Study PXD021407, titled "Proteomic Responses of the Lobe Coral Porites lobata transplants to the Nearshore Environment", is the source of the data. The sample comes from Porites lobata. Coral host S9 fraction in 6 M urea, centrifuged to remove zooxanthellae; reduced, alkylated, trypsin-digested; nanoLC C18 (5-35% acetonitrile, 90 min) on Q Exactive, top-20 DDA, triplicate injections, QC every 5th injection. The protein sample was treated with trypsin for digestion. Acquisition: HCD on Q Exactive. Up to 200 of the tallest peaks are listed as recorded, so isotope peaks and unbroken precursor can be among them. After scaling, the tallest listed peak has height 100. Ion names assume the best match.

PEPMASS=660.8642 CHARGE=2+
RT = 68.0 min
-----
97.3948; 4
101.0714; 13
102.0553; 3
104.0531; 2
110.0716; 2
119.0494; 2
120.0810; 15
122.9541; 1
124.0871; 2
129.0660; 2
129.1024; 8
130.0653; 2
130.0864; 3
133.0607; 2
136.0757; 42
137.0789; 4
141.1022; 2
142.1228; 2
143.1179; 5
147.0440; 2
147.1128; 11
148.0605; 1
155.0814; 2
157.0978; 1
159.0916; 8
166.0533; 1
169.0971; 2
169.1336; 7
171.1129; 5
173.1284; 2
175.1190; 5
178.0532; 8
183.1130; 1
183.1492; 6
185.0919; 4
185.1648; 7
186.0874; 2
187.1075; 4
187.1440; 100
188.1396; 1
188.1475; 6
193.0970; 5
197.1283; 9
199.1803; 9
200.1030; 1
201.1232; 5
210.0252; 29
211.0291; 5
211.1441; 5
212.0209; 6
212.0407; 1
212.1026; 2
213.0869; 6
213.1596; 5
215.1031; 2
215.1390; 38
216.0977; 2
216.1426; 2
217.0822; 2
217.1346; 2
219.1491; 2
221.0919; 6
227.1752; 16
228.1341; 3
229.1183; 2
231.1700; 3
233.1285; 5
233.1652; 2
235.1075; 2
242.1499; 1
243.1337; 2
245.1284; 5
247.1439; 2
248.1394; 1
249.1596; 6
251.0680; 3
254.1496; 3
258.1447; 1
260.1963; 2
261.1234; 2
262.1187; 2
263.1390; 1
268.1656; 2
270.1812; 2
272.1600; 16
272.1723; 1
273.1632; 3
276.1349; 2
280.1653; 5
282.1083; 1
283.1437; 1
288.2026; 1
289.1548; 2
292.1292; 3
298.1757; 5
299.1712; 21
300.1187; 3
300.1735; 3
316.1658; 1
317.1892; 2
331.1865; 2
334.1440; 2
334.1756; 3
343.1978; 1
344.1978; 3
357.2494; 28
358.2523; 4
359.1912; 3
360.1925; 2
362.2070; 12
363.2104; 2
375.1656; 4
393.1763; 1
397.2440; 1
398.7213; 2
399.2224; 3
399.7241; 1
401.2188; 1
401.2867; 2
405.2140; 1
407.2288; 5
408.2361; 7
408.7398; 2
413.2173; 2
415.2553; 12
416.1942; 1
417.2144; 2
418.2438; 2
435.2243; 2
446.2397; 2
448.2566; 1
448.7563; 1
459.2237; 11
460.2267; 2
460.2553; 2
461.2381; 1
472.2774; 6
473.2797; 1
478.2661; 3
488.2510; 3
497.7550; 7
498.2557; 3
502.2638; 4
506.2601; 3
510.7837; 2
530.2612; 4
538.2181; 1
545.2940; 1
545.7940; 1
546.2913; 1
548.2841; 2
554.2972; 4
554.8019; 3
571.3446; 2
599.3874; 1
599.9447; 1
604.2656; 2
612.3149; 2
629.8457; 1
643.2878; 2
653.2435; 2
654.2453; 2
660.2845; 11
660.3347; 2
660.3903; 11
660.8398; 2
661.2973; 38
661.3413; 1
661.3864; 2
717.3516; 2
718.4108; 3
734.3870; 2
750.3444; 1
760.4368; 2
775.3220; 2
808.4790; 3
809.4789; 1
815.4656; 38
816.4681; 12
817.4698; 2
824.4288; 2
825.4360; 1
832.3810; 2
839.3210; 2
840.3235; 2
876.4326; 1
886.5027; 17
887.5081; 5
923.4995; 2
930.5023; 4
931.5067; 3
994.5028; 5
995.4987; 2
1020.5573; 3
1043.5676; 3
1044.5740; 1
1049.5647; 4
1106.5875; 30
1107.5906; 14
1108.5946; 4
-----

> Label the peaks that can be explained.
147.11 (y1), 260.20 (y2), 357.25 (y3), 472.28 (y4), 571.34 (y5), 718.41 (y6), 815.47 (y7), 408.24 (y7++), 886.50 (y8), 1049.56 (y9), 1106.59 (y10), 215.14 (b2), 272.16 (b3), 435.22 (b4), 506.26 (b5), 129.10 (y1-H2O), 130.09 (y1-NH3), 197.13 (b2-H2O), 254.15 (b3-H2O), 417.21 (b4-H2O), 488.25 (b5-H2O), 187.14 (a2), 407.23 (a4), 478.27 (a5), 141.10 (int(AP-CO)), 143.12 (int(LG-CO)), 169.10 (int(AP)), 171.11 (int(LG)), 183.15 (int(PI-CO)), 185.09 (int(DP-CO)), 187.11 (int(VD-CO)), 193.10 (int(GY-CO)), 211.14 (int(PI)), 213.09 (int(DP)), 215.10 (int(VD)), 217.13 (int(PF-CO)), 219.15 (int(FV-CO)), 221.09 (int(GY)), 235.11 (int(YA)), 245.13 (int(PF)), 247.14 (int(FV)), 292.13 (int(GYA)), 316.17 (int(APF)), 334.18 (int(LGY)), 344.20 (int(PFV)), 405.21 (int(LGYA)), 459.22 (int(PFVD)), 120.08 (F immonium), 136.08 (Y immonium), 137.08 (Y immonium 13C), 188.15 (a2 13C), 216.14 (b2 13C), 273.16 (b3 13C), 358.25 (y3 13C), 408.74 (y7++ 13C), 460.23 (int(PFVD) 13C), 473.28 (y4 13C), 816.47 (y7 13C), 817.47 (y7 13C2), 887.51 (y8 13C), 1107.59 (y10 13C), 1108.59 (y10 13C2)

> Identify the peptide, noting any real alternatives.
TLGYAPFVDPIK
Estimated probability: 0.99
Not ruled out: -

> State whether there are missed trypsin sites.
Missed sites: 0.

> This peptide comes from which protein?
VWFA domain-containing protein (PLOB_00021914, A0ABN8RJB8), residues 187 to 198.